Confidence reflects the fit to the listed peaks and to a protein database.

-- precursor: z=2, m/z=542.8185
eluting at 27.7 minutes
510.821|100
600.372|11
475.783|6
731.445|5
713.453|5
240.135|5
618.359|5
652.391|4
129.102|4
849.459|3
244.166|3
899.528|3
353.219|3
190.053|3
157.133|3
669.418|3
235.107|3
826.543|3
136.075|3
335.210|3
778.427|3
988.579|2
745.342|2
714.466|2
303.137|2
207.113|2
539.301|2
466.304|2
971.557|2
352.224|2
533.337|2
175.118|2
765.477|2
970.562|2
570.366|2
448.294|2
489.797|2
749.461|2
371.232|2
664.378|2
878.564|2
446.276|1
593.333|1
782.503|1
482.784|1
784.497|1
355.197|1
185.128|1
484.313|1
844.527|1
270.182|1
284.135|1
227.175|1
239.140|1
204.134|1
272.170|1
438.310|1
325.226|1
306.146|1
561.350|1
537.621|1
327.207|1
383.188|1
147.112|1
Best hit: (+42.01)-M(+15.99)LIIQRPR, probability 90%
Modifications: acetylation on the N-terminus and oxidation on M1
Elemental formula: C47H85N15O12S
Calculated monoisotopic mass: 1083.6223 Da
Mass error: +0.1 ppm
Bonds covered: 5 of 7
Neutral mass: 1083.622 Da
Order not fixed by the main ion series: I4-R6
Peak identities: y1+ = 175.118, b1+ = 190.053, b2-CH4SO+ = 239.140, y2+ = 272.170, b2+ = 303.137, y5++ = 335.210, b3-CH4SO+ = 352.224, y7++ = 448.294, prec-CH4SO++ = 510.821, y4-NH3+ = 539.301, y5-NH3+ = 652.391, y5+ = 669.418, b6-CH4SO+ = 749.461, y6-NH3+ = 765.477, y6+ = 782.503, y7-NH3+ = 878.564
Further peaks fit a co-eluting peptide: EKLLPSVLGK (2+, m/z 542.34): y1+ = 147.112, y2+ = 204.134, b4+ = 484.313, y6+ = 600.372, y7+ = 713.453, y8+ = 826.543

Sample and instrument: The material is from Ferrimicrobium acidiphilum DSM 19497. The sample: strain: DSM 19497; material: cells. Protease: trypsin. Data were collected with HCD fragmentation on Orbitrap Fusion.